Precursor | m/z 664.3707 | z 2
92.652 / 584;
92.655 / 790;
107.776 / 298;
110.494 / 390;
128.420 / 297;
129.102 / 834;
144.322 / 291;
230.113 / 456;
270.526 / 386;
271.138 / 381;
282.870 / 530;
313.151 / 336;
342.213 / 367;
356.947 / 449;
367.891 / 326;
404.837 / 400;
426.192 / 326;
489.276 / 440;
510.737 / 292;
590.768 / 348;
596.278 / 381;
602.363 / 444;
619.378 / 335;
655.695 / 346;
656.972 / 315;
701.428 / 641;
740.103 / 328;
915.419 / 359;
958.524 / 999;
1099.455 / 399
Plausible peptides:
#1 GVGGVQEVIINSR [0.90]
Theoretical neutral mass: 1326.7256 Da; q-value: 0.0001; Protein match: Complement C3-like (LOC115582857, A0A671YR33); Location: 944-956; Taxon: Sparus aurata
Annotation:
a2 129.102
b4 271.138
y6-H2O^2 342.213
y4 489.276
y5 602.363
y6 701.428
y8 958.524

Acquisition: Derived from Sparus aurata. Experimental condition: material: skin mucus; treatment: hypoxia. Protease: trypsin. Data were collected on Q Exactive.